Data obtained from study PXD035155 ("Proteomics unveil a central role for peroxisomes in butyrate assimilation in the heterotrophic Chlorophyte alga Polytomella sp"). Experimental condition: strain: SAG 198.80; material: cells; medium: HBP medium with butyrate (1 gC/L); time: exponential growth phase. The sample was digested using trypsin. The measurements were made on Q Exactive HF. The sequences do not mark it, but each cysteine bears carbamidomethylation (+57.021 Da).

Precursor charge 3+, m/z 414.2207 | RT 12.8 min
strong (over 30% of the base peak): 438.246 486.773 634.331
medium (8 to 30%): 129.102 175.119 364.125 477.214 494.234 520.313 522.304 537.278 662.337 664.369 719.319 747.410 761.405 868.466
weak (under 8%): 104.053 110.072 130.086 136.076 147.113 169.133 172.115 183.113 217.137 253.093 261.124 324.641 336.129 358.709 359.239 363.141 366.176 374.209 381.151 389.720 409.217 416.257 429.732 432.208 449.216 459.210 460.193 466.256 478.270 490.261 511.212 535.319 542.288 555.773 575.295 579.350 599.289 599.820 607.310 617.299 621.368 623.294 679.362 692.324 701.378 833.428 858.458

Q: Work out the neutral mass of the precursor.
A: 1239.640 Da [(m/z − 1.00728) × 3].

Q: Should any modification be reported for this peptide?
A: No, nothing to report.

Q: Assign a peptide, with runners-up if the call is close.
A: IQDHLPQYAR, almost certain

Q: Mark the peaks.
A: y5 634.331; y6 747.410; y4 537.278; b4-NH3 477.214; y1 175.119; b4 494.234; y3 409.217; y5-NH3 617.299; Imm-H 110.072; b5 607.310; Imm-Y 136.076; internal QDH 381.151; internal DHL 366.176; y9-NH3 2+ 555.773; y6 2+ 374.209

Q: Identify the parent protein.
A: Translocon-associated protein subunit alpha (PPAR00522_LOCUS13544, A0A7S0V245, Polytomella parva), residues 80 to 89.

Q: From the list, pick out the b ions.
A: b4 and b5.

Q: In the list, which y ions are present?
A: y1, y3, y4, y5 and y6.